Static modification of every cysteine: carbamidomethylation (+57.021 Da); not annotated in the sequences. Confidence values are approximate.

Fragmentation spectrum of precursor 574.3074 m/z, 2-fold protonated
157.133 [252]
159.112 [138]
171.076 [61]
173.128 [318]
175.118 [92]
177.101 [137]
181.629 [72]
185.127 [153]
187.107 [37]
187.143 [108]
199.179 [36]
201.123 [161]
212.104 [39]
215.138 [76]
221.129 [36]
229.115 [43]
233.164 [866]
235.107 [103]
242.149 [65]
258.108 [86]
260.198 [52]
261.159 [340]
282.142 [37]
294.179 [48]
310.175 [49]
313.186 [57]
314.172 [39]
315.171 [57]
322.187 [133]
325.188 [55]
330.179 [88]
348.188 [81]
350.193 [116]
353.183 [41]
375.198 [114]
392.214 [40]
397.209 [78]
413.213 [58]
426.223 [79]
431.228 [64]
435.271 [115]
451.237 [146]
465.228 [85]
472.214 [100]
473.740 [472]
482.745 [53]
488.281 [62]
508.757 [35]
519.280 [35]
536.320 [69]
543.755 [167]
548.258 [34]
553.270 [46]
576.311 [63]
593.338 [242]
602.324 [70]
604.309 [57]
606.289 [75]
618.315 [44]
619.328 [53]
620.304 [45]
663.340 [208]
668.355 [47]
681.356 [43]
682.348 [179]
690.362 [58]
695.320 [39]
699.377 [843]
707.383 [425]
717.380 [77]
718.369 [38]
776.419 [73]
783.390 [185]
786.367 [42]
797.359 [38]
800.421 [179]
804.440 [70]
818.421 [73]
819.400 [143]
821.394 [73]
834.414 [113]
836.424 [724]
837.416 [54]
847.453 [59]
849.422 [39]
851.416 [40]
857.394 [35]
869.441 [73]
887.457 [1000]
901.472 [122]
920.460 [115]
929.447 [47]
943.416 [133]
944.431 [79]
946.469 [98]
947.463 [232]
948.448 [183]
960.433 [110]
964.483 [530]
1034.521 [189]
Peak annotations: 375.198 y3+, 488.281 y4+, 602.324 y5+, 699.377 y6+, 350.193 y6++, 800.421 y7+, 1034.521 y9+, 261.159 b2+, 348.188 b3+, 887.457 b8+, 682.348 y6-NH3+, 783.390 y7-NH3+, 508.757 y9-H2O++, 330.179 b3-H2O+, 431.228 b4-H2O+, 869.441 b8-H2O+, 233.164 a2+, 325.188 int. PNI, 553.270 int. PNINN
Peptide: LFSTPNINNK
Probability: 99%
Mods: none; Elemental formula: C51H82N14O16; Calculated mass: 1146.6033 Da; Explained intensity: 34%; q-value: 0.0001; Source protein: Vacuolar protein sorting-associated protein 8 (VPS8, P39702); Observed mass: 1146.600 Da; Order not fixed by the main ion series: N9-K10
Further peaks fit a co-eluting peptide: ALQENGTIFR, charge 2, m/z 574.81; its peaks: 175.118 y1+, 185.127 b2+, 313.186 b3+, 322.187 y2+, 435.271 y3+, 536.320 y4+, 593.338 y5+, 707.383 y6+, 836.424 y7+, 964.483 y8+

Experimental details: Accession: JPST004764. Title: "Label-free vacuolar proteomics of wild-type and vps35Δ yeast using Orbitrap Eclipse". Biological source: Saccharomyces cerevisiae. The study asks which proteins, especially retromer cargoes, accumulate in the vacuole when the retromer subunit Vps35 is missing. Vacuoles were isolated from wild-type and vps35 deletion budding yeast grown to stationary phase and compared by label-free proteomics. Recorded for this sample: strain: BY4741; material: isolated vacuoles; genotype: vps35 deletion; time: stationary phase. enzyme=trypsin. Fragment spectra were generated by HCD and measured on Orbitrap Eclipse.